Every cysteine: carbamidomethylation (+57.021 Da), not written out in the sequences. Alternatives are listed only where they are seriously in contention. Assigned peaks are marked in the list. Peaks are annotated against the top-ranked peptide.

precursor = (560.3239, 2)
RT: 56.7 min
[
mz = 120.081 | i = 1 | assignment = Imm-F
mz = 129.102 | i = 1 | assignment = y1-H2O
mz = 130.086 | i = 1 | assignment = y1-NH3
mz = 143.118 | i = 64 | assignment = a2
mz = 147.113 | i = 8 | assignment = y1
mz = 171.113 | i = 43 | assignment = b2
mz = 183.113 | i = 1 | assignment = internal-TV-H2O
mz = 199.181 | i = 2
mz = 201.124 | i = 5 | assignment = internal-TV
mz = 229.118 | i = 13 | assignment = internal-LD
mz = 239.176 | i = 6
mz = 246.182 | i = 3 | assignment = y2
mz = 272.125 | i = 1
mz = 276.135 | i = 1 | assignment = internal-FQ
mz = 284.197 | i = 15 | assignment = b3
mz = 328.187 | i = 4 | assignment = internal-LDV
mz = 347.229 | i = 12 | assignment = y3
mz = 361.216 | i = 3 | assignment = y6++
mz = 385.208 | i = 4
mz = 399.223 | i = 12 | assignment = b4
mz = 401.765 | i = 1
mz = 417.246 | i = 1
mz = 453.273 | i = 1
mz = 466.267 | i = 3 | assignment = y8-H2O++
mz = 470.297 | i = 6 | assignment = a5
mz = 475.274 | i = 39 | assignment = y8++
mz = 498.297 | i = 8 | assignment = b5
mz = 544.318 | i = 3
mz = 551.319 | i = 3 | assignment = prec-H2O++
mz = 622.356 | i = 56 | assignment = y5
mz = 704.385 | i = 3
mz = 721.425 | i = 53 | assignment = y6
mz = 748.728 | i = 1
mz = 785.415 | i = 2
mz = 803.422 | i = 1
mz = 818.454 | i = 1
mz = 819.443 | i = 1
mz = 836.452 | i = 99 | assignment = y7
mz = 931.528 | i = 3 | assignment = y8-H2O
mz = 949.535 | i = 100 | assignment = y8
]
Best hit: GILDVFQTVK (confidence 99%)
Mods: none
Formula: C52H86N12O15
Mass error: -0.3 ppm
From protein: Receptor-type tyrosine-protein phosphatase alpha (PTPRA, P18433)
Taxon: Homo sapiens
Order taken from the database: G1-I2, F6-Q7

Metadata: Derived from Homo sapiens. Tandem mass spectra were obtained by HCD.